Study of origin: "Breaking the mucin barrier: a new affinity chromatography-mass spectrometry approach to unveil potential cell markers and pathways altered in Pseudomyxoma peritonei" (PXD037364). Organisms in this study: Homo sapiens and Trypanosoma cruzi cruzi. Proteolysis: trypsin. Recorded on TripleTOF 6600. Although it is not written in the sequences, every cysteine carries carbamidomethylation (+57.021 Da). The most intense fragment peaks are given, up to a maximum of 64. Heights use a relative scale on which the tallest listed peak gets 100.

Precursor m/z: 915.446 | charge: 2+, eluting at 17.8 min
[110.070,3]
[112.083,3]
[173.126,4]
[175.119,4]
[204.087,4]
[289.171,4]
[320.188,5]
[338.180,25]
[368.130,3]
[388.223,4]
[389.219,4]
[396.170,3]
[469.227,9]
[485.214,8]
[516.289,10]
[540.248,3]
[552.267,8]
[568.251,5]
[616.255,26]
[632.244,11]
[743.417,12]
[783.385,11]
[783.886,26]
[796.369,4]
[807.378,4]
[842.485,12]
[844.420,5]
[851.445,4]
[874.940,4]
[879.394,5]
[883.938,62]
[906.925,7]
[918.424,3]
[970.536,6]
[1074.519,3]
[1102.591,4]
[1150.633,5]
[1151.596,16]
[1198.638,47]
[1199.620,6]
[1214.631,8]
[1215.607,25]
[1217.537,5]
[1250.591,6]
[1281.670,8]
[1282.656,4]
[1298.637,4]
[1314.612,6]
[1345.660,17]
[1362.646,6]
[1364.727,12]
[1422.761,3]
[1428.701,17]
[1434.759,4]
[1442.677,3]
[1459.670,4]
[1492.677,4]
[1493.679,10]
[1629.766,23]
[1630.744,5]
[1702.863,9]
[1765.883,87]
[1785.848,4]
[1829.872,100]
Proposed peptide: TVHM(+15.99)M(+15.99)PMQVQVQVNR
Confidence: 75%
Next best: TVHM(+15.99)MPM(+15.99)QVQVQVNR, 25%
Taxon: Homo sapiens
Observed mass: 1828.877 Da
Marked peaks for the leading candidate: 1829.87 parent, 1198.64 y10, 338.18 b3, 1629.77 y13, 1345.66 y11, 1428.70 y12-64, 842.49 y7, 743.42 y6, 632.24 b5, 516.29 y4, 485.21 b4, 1281.67 y11-64, 906.93 parent-17^2+, 1314.61 b11, 970.54 y8, 568.25 b5-64, 388.22 y3, 175.12 y1, 173.13 a2, 110.07 immonium H, 1442.68 b12